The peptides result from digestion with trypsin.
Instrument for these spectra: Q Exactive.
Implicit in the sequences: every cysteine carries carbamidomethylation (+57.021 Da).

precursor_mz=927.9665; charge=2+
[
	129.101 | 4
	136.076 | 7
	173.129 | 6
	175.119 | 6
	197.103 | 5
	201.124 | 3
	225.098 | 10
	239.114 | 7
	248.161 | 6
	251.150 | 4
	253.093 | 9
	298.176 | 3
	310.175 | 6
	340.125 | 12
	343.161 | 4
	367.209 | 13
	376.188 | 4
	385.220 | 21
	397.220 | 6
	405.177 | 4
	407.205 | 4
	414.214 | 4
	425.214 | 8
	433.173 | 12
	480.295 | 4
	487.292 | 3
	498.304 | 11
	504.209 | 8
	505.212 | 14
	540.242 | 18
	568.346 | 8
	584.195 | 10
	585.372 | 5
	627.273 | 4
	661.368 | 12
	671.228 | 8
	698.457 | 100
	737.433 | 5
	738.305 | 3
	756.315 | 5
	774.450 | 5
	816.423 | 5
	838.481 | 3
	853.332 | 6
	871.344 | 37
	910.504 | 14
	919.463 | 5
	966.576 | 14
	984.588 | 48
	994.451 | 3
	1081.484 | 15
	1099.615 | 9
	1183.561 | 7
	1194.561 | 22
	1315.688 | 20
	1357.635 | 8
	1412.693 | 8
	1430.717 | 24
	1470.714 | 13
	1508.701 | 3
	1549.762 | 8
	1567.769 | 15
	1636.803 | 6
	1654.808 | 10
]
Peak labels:
129.101	y1-H2O+
136.076	imm Y
173.129	a2+
197.103	internal SH-CO
201.124	b2+
225.098	internal SH
239.114	internal HT
248.161	y2+
251.150	internal LH
253.093	internal HD
340.125	internal SHD
367.209	y3-H2O+
385.220	y3+
397.220	a4+
407.205	b4-H2O+
414.214	internal YLH
425.214	b4+
480.295	y4-H2O+
487.292	internal PLLY
498.304	y4+
540.242	b5+
627.273	b6+
661.368	y5+
737.433	internal PLLYLH
738.305	b7-H2O+
756.315	b7+
774.450	y6+
853.332	b8-H2O+
871.344	b8+
966.576	y8-H2O+
984.588	y8+
1081.484	b10+
1099.615	y9+
1194.561	b11+
1315.688	y11+
1357.635	b12+
1430.717	y12+
1470.714	b13+
1549.762	y13-H2O+
1567.769	y13+
1636.803	y14-H2O+
1654.808	y14+
Top candidate: SLSHDSEDPLLYLHTK
Estimated confidence: almost certain
Molecular formula: C82H127N21O28 | Bonds covered: 12 of 15 | Precursor neutral mass: 1853.918 Da | Residues whose order the peaks leave open: S1-L2, P9-L10, T15-K16